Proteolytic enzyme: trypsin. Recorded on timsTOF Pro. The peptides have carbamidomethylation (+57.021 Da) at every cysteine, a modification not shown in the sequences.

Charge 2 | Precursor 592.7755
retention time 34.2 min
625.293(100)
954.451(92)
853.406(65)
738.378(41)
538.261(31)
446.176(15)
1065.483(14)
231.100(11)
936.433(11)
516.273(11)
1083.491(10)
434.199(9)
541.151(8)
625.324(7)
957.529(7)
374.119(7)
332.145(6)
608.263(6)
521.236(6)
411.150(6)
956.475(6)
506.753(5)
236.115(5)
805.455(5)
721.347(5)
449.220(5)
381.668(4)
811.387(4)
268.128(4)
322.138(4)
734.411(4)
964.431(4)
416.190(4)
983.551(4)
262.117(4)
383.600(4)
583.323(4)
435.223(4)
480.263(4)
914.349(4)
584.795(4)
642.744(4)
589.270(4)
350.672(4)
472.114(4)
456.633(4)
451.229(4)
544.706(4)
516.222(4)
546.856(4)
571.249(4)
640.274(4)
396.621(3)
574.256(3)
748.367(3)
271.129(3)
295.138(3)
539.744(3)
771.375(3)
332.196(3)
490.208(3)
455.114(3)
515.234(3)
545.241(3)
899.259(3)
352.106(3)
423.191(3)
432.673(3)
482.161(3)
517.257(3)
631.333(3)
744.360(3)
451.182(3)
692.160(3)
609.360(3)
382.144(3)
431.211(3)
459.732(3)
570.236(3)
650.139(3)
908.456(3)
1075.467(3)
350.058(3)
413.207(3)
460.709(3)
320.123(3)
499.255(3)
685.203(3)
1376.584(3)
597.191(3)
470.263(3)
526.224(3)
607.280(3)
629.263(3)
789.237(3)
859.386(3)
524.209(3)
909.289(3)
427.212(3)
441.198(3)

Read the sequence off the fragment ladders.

Converting the precursor at m/z 592.7755 (2+) to neutral mass gives 1183.536 Da.

We read the y series from the C-terminus, starting from water plus a proton (19.018):
y ion 451.229: +432.211 = an unresolved gap
y ion 538.261: +87.032 = S
y ion 625.293: +87.032 = S
y ion 738.378: +113.085 = L/I
y ion 853.406: +115.028 = D
y ion 954.451: +101.045 = T
y ion 1083.491: +129.040 = E
Between the last y ion and the whole peptide (MH+): 101.05 = T

b ions in order from the N-terminus, measured from a proton (1.007):
b2 231.100: +230.093 = perhaps E + T, or M + V (order unknown)
b3 332.145: +101.045 = T

What the steps support is TETDLSS[432.211 Da]; they leave the rest open. Any L could be I.

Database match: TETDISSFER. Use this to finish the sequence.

FER weighs 432.212, for the gap of 432.211.
The peptide's calculated mass is 1183.536 Da.

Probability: 99%
Marked peaks: y3 +FER 451.229; y4 +S 538.261; y5 +S 625.293; y6 +I 738.378; y7 +D 853.406; y8 +T 954.451; y9 +E 1083.491; b2 +TE 231.100; b3 +T 332.145; y3-NH3 434.199; y4-NH3 521.236; y5-H2O 607.280; y5-NH3 608.263; y6-NH3 721.347; y8-H2O 936.433; y9-H2O 1065.483; internal-SSF 322.138; internal-ISSF 435.223; internal-SSFE 451.182